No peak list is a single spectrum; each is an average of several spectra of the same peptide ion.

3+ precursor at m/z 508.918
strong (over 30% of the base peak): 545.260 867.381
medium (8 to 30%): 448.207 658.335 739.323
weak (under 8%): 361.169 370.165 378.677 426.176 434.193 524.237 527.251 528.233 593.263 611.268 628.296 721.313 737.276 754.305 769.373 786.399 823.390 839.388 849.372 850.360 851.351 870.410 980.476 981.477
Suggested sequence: IAHSDSQQIPSGER
Certainty: 0.99
Modifications: none | Chemical formula: C62H101N21O24 | Calculated mass: 1523.7328 Da | Backbone bonds with an ion: 6 of 13 | Residues whose order the peaks leave open: I1-D5, S11-R14
Peak identities: 448.207 [y4]; 545.260 [y5]; 658.335 [y6]; 786.399 [y7]; 524.237 [b5]; 611.268 [b6]; 739.323 [b7]; 370.165 [b7++]; 867.381 [b8]; 434.193 [b8++]; 527.251 [y5-H2O]; 528.233 [y5-NH3]; 769.373 [y7-NH3]; 593.263 [b6-H2O]; 721.313 [b7-H2O]; 849.372 [b8-H2O]; 850.360 [b8-NH3]; 839.388 [a8]; 851.351 [b8-NH3 isotope]

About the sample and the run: The sample comes from Zea mays. The method of fragmentation was CID.